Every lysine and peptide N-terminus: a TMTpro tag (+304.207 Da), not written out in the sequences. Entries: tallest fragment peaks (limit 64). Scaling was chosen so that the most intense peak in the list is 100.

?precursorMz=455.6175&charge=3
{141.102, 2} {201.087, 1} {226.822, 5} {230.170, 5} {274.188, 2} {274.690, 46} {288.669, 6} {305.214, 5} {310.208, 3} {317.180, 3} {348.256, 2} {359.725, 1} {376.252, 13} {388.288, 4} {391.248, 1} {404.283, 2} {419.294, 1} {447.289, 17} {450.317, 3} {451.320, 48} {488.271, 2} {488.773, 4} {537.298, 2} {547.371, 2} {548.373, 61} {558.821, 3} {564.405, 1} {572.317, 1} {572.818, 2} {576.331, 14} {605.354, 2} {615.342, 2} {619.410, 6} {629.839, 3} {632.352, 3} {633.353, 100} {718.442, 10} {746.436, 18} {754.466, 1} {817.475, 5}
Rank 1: AAEGIAPK
Chance of being right: 99%
PTMs: only the fixed ones | Calculated monoisotopic mass: 1363.8320 Da | Mass error: -1.0 ppm | Matched intensity: 86% | Cleavages seen: 7 of 7 | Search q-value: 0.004 | Order not fixed by the main ion series: none
Matched peaks:
ion	m/z
internal-AE	201.087
y2++	274.690
whole tag	305.214
y3++	310.208
a1	348.256
b1	376.252
a2	419.294
b2	447.289
y1	451.320
y2	548.373
b3	576.331
a4	605.354
b4-H2O	615.342
y3	619.410
b4	633.353
a5	718.442
b5	746.436
b6	817.475

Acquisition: The protease here was trypsin. These spectra were measured on Orbitrap Fusion Lumos.